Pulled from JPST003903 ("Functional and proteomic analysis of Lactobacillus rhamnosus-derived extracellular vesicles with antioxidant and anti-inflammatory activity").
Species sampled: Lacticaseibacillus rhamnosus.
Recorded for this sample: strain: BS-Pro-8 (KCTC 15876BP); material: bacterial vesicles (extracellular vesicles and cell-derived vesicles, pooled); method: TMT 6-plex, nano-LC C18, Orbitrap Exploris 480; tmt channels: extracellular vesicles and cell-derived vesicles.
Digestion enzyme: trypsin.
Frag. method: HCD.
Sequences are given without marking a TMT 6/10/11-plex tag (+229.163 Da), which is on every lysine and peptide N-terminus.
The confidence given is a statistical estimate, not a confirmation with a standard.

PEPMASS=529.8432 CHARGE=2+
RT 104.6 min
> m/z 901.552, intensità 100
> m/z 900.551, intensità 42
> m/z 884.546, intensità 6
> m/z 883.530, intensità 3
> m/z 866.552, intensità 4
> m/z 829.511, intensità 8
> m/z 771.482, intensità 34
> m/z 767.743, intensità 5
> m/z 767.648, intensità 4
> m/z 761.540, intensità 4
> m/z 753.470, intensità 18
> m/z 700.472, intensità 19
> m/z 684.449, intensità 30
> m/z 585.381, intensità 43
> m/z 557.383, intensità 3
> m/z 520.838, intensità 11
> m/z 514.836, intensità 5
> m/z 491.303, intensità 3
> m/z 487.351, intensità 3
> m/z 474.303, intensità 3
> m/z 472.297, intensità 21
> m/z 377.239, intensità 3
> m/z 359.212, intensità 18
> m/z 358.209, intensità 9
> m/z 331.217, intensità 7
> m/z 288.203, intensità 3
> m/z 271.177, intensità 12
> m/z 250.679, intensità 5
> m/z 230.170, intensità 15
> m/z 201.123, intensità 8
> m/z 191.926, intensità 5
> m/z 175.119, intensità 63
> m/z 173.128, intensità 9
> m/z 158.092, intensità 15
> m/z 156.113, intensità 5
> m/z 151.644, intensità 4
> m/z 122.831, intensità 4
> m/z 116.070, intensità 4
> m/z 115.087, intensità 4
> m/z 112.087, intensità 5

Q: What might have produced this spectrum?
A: ELLVSLR (99%)

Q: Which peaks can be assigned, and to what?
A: 175.119: y1; 585.381: b3; 771.482: b5; 684.449: b4; 472.297: b2; 700.472: y6; 359.212: b1; 753.470: b5-18; 230.170: whole tag; 158.092: y1-17; 271.177: y2-17; 520.838: precursor-18(2+); 358.209: y3-17; 173.128: int SL-28; 201.123: int SL; 331.217: a1; 112.087: Imm-R-17; 866.552: b6-18; 474.303: y4; 557.383: a3; 288.203: y2

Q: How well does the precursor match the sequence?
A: The calculated m/z comes out at 529.8422, for an error of +1.9 ppm.

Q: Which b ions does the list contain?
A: b1, b2, b3, b4 and b5.

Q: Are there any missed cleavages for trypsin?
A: There are none.

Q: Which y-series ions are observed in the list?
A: y1, y2, y4 and y6.